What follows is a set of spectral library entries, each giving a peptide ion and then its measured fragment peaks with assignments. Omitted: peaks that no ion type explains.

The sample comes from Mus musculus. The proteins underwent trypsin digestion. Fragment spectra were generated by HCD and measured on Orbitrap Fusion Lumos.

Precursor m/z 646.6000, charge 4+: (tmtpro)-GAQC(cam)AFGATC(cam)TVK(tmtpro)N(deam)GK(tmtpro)
120.081 / 63 imm. F | 305.214 / 31 intact tag | 433.274 / 63 b2 | 451.321 / 100 y1 | 508.343 / 54 y2
528.339 / 55 y4^2 | 561.333 / 53 b3 | 577.871 / 24 y5^2 | 623.370 / 66 y3 | 628.398 / 28 y6^2
708.416 / 33 y7^2 | 721.360 / 39 b4 | 758.937 / 33 y8^2 | 764.404 / 16 a5 | 792.399 / 73 b5
794.455 / 20 y9^2 | 813.959 / 13 y10-18^2 | 822.968 / 39 y10^2 | 896.502 / 20 y11^2 | 939.468 / 19 b6
Assignment confidence: near certain, 99%

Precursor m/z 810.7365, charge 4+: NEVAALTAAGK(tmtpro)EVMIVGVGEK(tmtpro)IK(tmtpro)
216.098 / 30 a2 | 226.082 / 22 b2-18 | 242.150 / 11 internal VAA | 244.093 / 100 b2 | 305.215 / 19 intact tag
326.134 / 11 b3-17 | 343.161 / 72 b3 | 397.172 / 12 b4-17 | 414.198 / 30 b4 | 451.320 / 53 y1
468.209 / 15 b5-17 | 485.236 / 32 b5 | 490.331 / 10 internal GK(tmtpro) | 498.856 / 14 y3^2 | 561.367 / 10 internal AGK(tmtpro)
564.404 / 25 y2 | 591.889 / 34 y5^2 | 598.320 / 11 b6 | 619.376 / 17 internal GK(tmtpro)E | 641.422 / 16 y6^2
669.934 / 57 y7^2 | 690.407 / 10 internal AGK(tmtpro)E | 718.443 / 15 internal GK(tmtpro)EV | 719.470 / 41 y8^2 | 776.011 / 26 y9^2
781.494 / 10 y13^3 | 800.502 / 43 y14^3 | 824.180 / 37 y15^3 | 841.529 / 52 y10^2 | 847.859 / 31 y16^3
881.543 / 55 y17^3 | 891.064 / 15 y11^2 | 919.237 / 29 y18^3 | 942.917 / 15 y19^3 | 955.587 / 10 y12^2
966.596 / 38 y20^3 | 1182.769 / 26 y5 | 1338.863 / 25 y7 | 1437.932 / 13 y8
Assignment confidence: near certain, 99%

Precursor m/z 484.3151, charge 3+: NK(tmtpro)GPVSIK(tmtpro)
155.082 / 24 internal GP | 169.134 / 33 internal PV-28 | 197.128 / 9 internal PV | 254.149 / 5 internal GPV | 265.667 / 24 b2-17^2
266.150 / 5 internal PVS-18 | 274.180 / 12 b2^2 | 284.160 / 6 internal PVS | 302.690 / 4 b3^2 | 305.215 / 36 intact tag
341.181 / 4 internal GPVS | 392.237 / 5 b5-17^2 | 424.282 / 3 y5^2 | 451.320 / 100 y1 | 490.331 / 19 internal K(tmtpro)G
519.358 / 5 a2 | 530.324 / 5 b2-17 | 547.353 / 43 b2 | 564.405 / 36 y2 | 587.348 / 11 b3-17
604.374 / 35 b3 | 633.425 / 5 y3-18 | 651.437 / 90 y3 | 750.505 / 18 y4 | 847.560 / 5 y5
Assignment confidence: near certain, 99%

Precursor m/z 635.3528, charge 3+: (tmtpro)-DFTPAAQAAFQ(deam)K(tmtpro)
101.071 / 7 imm. Q | 120.081 / 14 imm. F | 141.102 / 5 internal PA-28 | 169.097 / 15 internal PA | 172.108 / 3 internal AQ-28
200.103 / 15 internal AQ | 240.134 / 12 internal PAA | 249.124 / 3 internal FT | 271.140 / 7 internal AAQ | 277.119 / 3 internal FQ(deam)
305.215 / 6 intact tag | 368.193 / 19 internal PAAQ | 420.242 / 12 b1 | 439.230 / 2 internal PAAQA | 451.320 / 48 y1
539.316 / 2 a2 | 562.353 / 8 y2-18 | 567.310 / 15 b2 | 580.363 / 42 y2 | 640.364 / 6 a3
650.348 / 32 b3-18 | 668.359 / 100 b3 | 727.432 / 43 y3 | 798.470 / 25 y4 | 808.454 / 6 a5
836.449 / 40 b5 | 869.507 / 12 y5 | 879.491 / 3 a6 | 907.486 / 32 b6 | 1035.545 / 5 b7
1106.581 / 2 b8
Assignment confidence: near certain, 99%

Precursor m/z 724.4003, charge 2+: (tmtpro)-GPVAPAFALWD
120.081 / 29 imm. F | 141.102 / 7 internal AP-28 | 159.092 / 29 imm. W | 169.097 / 8 internal AP | 305.215 / 10 intact tag
316.166 / 7 internal PAF | 320.125 / 9 y2 | 362.236 / 7 b1 | 387.204 / 6 internal APAF | 558.358 / 29 b3
629.395 / 100 b4 | 769.490 / 6 a6 | 797.486 / 38 b6 | 944.556 / 14 b7 | 1015.593 / 18 b8
1128.679 / 9 b9
Assignment confidence: near certain, 99%